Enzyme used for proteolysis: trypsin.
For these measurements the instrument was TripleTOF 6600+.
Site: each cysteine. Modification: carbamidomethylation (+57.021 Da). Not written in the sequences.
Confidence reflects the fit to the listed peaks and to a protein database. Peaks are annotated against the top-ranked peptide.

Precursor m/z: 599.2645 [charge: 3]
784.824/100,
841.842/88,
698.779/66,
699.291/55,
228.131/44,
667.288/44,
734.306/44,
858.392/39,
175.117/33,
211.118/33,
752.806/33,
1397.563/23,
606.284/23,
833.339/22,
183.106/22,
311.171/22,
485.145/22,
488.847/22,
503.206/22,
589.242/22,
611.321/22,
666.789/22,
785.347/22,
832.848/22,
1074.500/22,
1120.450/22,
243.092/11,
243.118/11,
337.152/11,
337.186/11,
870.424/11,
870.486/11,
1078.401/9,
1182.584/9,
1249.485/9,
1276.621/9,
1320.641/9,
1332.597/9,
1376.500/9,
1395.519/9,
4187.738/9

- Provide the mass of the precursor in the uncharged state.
  M = (m/z − 1.00728) × 3 = 1794.772 Da.

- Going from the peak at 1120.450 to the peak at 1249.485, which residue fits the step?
  Gap: 129.035 | Match: glutamate (E) | Residue mass: 129.043

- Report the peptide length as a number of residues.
  Peptide length = 15 residues.

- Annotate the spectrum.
  y1 = 175.12 | b2 = 228.13 | b3-H2O = 311.17 | y8++ = 503.21 | y11++ = 698.78 | y12++ = 734.31 | y13++ = 784.82 | y14-H2O++ = 832.85 | y14-NH3++ = 833.34 | y14++ = 841.84 | y7 = 858.39 | y9 = 1120.45 | y10 = 1249.49

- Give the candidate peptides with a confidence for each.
  INTAFEDM[Oxidation]HDGTCIR - confident, 99%